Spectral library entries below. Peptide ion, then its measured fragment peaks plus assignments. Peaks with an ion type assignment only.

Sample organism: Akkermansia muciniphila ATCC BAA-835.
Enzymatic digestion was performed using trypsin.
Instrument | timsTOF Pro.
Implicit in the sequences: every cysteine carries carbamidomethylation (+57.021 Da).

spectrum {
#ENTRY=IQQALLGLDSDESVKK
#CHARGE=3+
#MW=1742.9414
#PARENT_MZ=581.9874
   mass/charge norm. int. (%)     assignment
--------------------------------------------
       242.150             12            b2+
       275.210              6            y2+
       313.185             17       int. QAL
       355.233              3      int. ALLG
       370.207             12            b3+
       424.218             11        b4-NH3+
       426.268              8      int. QALL
       441.242             24            b4+
       445.217              3       y8-H2O++
       461.308              8            y4+
       526.330              7            a5+
       536.320              3        b5-H2O+
       537.300              9        b5-NH3+
       554.327             27            b5+
       572.340              3        y5-H2O+
       590.348             13            y5+
       639.412              3            a6+
       667.414              6            b6+
       687.875             22          y13++
       705.375             14            y6+
       707.406              6        b7-NH3+
       724.430             17            b7+
       792.404             37            y7+
       889.423              3        y8-H2O+
       907.433             55            y8+
      1020.516             20            y9+
      1077.539             60           y10+
      1190.617             41           y11+
      1303.705             23           y12+
      1484.778             63       y14-H2O+
      1502.797            100           y14+
      1612.845             30       y15-H2O+
      1630.857             47           y15+
      1743.942             56     precursor+
}
Est. probability: 99%